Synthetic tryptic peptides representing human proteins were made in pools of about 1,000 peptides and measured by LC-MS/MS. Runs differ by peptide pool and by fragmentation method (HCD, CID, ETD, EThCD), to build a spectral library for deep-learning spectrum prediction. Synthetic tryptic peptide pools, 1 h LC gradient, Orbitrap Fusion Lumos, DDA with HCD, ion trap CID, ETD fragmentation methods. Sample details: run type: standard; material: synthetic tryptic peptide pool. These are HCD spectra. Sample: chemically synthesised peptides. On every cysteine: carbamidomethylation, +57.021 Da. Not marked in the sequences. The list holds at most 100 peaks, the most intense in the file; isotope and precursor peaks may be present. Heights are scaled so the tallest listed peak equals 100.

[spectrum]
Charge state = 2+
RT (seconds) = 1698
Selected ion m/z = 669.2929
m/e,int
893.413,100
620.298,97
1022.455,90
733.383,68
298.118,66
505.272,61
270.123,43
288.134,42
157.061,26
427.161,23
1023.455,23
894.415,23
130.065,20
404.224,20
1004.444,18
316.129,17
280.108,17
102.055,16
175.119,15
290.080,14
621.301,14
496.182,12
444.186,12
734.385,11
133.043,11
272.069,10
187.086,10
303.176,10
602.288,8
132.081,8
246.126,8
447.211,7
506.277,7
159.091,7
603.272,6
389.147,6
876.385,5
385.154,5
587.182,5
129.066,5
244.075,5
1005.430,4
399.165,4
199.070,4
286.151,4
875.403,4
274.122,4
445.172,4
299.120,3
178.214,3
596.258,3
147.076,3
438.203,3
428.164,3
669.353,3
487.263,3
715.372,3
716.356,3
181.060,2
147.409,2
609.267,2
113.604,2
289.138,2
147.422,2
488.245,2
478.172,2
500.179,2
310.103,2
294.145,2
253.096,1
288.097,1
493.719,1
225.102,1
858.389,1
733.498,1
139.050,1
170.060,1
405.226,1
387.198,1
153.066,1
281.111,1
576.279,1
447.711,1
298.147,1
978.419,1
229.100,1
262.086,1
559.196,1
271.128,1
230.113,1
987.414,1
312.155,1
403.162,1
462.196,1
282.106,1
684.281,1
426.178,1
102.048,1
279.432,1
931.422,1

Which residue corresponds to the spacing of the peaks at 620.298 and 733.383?
The gap is 113.085, which matches leucine or isoleucine (L/I), residue mass 113.084.

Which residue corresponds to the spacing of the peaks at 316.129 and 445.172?
Spacing 129.043 -> glutamate (E), residue mass 129.043.

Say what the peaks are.
ion	m/z
y1	175.119
y2	303.176
y3	404.224
y4	505.272
y5	620.298
y6	733.383
y7	893.413
y7^2	447.211
y8	1022.455
b2	316.129
b3	445.172
y2-17	286.151
y3-17	387.198
y4-18	487.263
y4-17	488.245
y5-18	602.288
y5-17	603.272
y6-18	715.372
y6-17	716.356
y7-18	875.403
y7-17	876.385
y7-18^2	438.203
y8-18	1004.444
y8-17	1005.430
y9-17^2	596.258
b2-18	298.118
b3-18	427.161
a1	102.055
a2	288.134
int(TQ)	230.113
int(CL-28)	246.126
int(EC-28)	262.086
int(EC-18)	272.069
int(CL)	274.122
int(EC)	290.080
int(ECL-18)	385.154
int(CLD)	389.147
int(ECL)	403.162
imm C(cam)	133.043
imm W	159.091
a2 13C	289.138
b2-18 13C	299.120
y3 13C	405.226
b3-18 13C	428.164
y7^2 13C	447.711
y4 13C	506.277
y5 13C	621.301
y6 13C	734.385
y7 13C	894.415
y8 13C	1023.455

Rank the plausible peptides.
* EWECLDTTQR (very high, 99%)

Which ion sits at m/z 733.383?
The peak at m/z 733.383 comes from y6, that is, the last 6 residues (LDTTQR), charge 1+.

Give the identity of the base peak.
The ion y7 accounts for m/z 893.413: the last 7 residues (CLDTTQR), charge 1+.

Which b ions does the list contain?
b2 and b3.